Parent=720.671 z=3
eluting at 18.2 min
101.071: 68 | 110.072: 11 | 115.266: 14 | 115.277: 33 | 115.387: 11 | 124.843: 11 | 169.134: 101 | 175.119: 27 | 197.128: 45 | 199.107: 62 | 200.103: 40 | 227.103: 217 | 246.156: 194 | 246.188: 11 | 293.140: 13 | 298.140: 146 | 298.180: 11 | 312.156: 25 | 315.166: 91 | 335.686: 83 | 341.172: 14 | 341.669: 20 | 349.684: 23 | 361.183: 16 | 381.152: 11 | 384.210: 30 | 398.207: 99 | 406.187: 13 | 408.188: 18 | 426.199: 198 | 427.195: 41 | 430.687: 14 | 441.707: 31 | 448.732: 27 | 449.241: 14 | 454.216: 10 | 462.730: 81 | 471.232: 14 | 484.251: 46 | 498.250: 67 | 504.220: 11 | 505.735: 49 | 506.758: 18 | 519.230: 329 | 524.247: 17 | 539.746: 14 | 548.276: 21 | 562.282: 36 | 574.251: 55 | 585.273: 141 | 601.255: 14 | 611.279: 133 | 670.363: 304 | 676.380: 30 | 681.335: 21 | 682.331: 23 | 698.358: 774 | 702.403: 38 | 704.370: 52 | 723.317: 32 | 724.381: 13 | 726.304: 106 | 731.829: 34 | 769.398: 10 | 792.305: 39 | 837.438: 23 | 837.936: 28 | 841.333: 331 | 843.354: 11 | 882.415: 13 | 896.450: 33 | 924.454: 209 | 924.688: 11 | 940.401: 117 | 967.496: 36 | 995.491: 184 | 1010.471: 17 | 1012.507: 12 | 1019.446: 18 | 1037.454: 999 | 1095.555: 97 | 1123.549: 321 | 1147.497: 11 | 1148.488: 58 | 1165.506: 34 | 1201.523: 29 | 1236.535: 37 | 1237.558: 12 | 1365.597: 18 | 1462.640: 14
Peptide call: AGRGENIPEAQPVDDSYDAR (prob. 99%)
Molecular formula: C89H138N28O35; Explained intensity: 84%; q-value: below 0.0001; Protein match: PDZ/DHR/GLGF domain protein (Amuc_0175, B2ULX5); Taxon: Akkermansia muciniphila; Precursor neutral mass: 2158.991 Da; Order not shown by the fragments: A1-E5
Annotation:
| m/z | ion |
|---|---|
| 101.071 | a2 |
| 169.134 | int PV-CO |
| 175.119 | y1 |
| 197.128 | int PV |
| 199.107 | int PE-CO |
| 200.103 | int AQ |
| 227.103 | int PE |
| 246.156 | y2 |
| 293.140 | b6^2+ |
| 298.140 | int PEA |
| 312.156 | int PVD |
| 341.172 | b7-NH3^2+ |
| 349.684 | b7^2+ |
| 361.183 | y3 |
| 398.207 | b8^2+ |
| 426.199 | int PEAQ |
| 454.216 | b9-NH3^2+ |
| 462.730 | b9^2+ |
| 471.232 | b5 |
| 498.250 | b10^2+ |
| 519.230 | y9^2+ |
| 524.247 | y4 |
| 562.282 | b11^2+ |
| 574.251 | y10-H2O^2+ |
| 585.273 | b6 |
| 611.279 | y5 |
| 670.363 | a7 |
| 681.335 | b7-NH3 |
| 698.358 | b7 |
| 723.317 | y13-NH3^2+ |
| 726.304 | y6 |
| 731.829 | y13^2+ |
| 841.333 | y7 |
| 924.454 | b9 |
| 940.401 | y8 |
| 967.496 | a10 |
| 995.491 | b10 |
| 1019.446 | y9-H2O |
| 1037.454 | y9 |
| 1095.555 | a11 |
| 1123.549 | b11 |
| 1147.497 | y10-H2O |
| 1148.488 | y10-NH3 |
| 1165.506 | y10 |
| 1365.597 | y12 |
| 1462.640 | y13 |

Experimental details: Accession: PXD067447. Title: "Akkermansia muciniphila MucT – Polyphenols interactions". Sample species: Akkermansia muciniphila ATCC BAA-835. The sample: strain: MucT (ATCC BAA-835); material: cells; medium: basal medium; treatment: vehicle control; time: 21 h. Peptides were generated by digestion with trypsin. Acquired on Orbitrap Exploris 480 with HCD.